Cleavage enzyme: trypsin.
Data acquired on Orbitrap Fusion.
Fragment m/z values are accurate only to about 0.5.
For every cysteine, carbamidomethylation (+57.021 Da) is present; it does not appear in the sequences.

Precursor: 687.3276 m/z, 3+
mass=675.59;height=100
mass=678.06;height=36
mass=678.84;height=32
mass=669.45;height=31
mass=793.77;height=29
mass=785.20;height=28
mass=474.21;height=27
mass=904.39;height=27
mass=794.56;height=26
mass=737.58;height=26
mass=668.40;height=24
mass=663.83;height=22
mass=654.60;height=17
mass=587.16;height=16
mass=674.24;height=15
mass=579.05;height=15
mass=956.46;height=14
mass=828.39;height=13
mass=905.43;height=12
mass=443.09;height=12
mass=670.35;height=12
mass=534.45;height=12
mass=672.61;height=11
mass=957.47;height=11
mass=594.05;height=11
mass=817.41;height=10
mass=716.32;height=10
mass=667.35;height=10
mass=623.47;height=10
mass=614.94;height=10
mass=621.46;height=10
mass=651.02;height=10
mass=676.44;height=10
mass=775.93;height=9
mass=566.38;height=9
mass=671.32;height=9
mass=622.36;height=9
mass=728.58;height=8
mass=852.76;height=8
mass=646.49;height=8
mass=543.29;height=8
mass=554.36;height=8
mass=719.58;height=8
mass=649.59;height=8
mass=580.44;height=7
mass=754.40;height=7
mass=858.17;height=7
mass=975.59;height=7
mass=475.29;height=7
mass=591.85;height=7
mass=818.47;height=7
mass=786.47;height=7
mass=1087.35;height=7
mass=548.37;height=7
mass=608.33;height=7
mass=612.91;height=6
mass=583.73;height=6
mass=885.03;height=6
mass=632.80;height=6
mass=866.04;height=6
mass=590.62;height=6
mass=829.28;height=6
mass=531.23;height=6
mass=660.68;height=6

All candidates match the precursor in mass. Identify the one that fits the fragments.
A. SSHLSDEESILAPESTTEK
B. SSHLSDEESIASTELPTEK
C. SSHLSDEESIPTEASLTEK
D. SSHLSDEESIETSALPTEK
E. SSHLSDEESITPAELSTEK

B, that is, SSHLSDEESIASTELPTEK. The b and y ion matches total 6 for A, 15 for B, 7 for C, 10 for D and 8 for E.

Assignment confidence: 99%
Identified fragments: y4 at 474.21; y5 at 587.16; y6 at 716.32; y7 at 817.41; y8 at 904.39; y9 at 975.59; b8(2+) at 443.09; b10(2+) at 543.29; b11(2+) at 579.05; b13(2+) at 672.61; b14(2+) at 737.58; b15(2+) at 793.77; y4 isotope at 475.29; y8 isotope at 905.43